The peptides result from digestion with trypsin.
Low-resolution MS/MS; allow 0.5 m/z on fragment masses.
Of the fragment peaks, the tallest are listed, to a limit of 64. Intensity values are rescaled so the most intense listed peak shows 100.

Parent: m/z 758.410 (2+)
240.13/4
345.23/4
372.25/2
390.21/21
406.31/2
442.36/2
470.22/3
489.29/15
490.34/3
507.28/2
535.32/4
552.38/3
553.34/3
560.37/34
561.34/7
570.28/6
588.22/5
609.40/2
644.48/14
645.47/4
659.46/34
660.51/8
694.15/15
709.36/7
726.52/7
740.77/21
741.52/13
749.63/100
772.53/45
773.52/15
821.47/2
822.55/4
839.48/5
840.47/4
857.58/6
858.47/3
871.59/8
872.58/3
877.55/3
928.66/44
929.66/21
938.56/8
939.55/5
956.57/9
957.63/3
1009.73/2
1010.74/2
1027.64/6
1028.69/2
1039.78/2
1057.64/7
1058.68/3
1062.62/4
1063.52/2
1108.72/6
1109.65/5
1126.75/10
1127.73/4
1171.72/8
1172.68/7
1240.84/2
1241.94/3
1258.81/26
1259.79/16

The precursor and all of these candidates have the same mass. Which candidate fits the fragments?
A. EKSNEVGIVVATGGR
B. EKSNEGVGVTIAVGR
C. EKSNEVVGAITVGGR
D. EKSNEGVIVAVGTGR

Option D, EKSNEGVIVAVGTGR.

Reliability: 0.99
Fragment matches:
* 749.63 = prec-H2O++
* 772.53 = y8
* 928.66 = y10
* 560.37 = y6
* 659.46 = y7
* 1258.81 = y13
* 929.66 = y10 13C
* 390.21 = y4
* 1259.79 = y13 13C
* 773.52 = y8 13C
* 694.15 = y14++
* 489.29 = y5
* 1126.75 = b11
* 956.57 = b9
* 938.56 = b9-H2O
* 871.59 = y9
* 660.51 = y7 13C
* 1171.72 = y12
* 1057.64 = y11
* 726.52 = b7-H2O
* 561.34 = y6 13C
* 1172.68 = y12 13C
* 570.28 = b5-H2O
* 1108.72 = b11-H2O
* 857.58 = b8
* 1027.64 = b10
* 839.48 = b8-H2O
* 588.22 = b5
* 345.23 = b3
* 240.13 = b2-H2O
* 1127.73 = b11 13C
* 1058.68 = y11 13C
* 957.63 = b9 13C
* 490.34 = y5 13C
* 872.58 = y9 13C
* 858.47 = b8 13C
* 1009.73 = b10-H2O
* 442.36 = b4-NH3
* 372.25 = y4-H2O
* 1028.69 = b10 13C
* 1010.74 = b10-H2O 13C